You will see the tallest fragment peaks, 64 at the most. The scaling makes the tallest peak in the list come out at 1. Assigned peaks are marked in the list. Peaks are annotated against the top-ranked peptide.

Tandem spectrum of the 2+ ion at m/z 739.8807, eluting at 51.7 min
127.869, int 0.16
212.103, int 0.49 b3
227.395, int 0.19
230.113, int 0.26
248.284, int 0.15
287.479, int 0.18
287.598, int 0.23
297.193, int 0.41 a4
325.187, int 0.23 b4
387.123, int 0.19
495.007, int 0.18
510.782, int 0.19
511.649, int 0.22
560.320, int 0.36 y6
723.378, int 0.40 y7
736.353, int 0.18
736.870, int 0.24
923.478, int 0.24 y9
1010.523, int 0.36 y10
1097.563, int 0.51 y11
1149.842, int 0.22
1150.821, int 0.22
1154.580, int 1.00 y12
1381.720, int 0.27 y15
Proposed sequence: PGGLGSSSLYGLGASR
Reliability: 99%
Other possibilities: none found
Molecular formula: C63H103N19O22; Theoretical neutral mass: 1477.7525 Da; Intensity explained: 61%; Bonds covered: 8 of 15; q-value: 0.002; Species: Homo sapiens; Neutral mass: 1477.747 Da; Order not fixed by the main ion series: S8-L9, G11-R16

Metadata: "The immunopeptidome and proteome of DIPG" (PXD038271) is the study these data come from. The sample was prepared from Homo sapiens. Sample conditions: strain: SU-DIPG27; material: cultured cells; health: diffuse intrinsic pontine glioma; medium: tumor stem medium; extract: HLA-A2 peptide pull-down (BB7.2); method: Q Exactive Plus, nanoLC-MS/MS DDA. Sample preparation did not include digestion with a protease. The experiment used HCD for fragmentation.